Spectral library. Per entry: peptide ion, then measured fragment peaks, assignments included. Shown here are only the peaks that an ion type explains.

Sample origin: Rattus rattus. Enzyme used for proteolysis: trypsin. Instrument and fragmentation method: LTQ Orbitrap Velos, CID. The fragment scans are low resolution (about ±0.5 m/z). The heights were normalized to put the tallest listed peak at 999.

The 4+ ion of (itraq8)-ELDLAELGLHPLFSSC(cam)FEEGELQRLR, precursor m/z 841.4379
434.32;33 "b(1)"
436.47;24 "y(7)++"
547.41;16 "b(2)"
662.46;123 "b(3)"
663.46;27 "b(3) 13C"
685.57;22 "y(5)"
698.64;57 "b(10)++"
775.57;57 "b(4)"
776.55;16 "b(4) 13C"
846.59;56 "b(5)"
847.60;20 "b(5) 13C"
871.69;32 "y(7)"
872.63;22 "y(7) 13C"
975.66;206 "b(6) or y(16)-H2O++"
984.84;999 "y(16)++"
1053.32;185 "y(17)++"
1088.68;51 "b(7)"
1089.72;20 "b(7) 13C"
1109.78;32 "y(18)++"
1138.42;142 "y(19)++"
1145.69;153 "b(8)"
1146.66;73 "b(8) 13C"
1258.78;137 "b(9)"
1294.93;21 "y(22)++"
Confidence: very strong, 99%

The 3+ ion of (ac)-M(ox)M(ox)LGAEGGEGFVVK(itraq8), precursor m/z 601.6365
190.10;353 "b(1)"
337.22;639 "b(2)"
422.28;59 "a(3)"
450.16;275 "b(3)"
451.37;955 "y(1)"
452.47;113 "y(1) 13C"
495.22;97 "b(10)-H2O++"
507.18;260 "b(4)"
508.25;106 "b(4) 13C"
550.41;999 "y(2)"
551.26;145 "y(2) 13C"
649.48;300 "y(3)"
707.27;268 "b(6)"
1007.60;418 "b(10)"
1253.54;86 "b(12)"
Confidence: very strong, 99%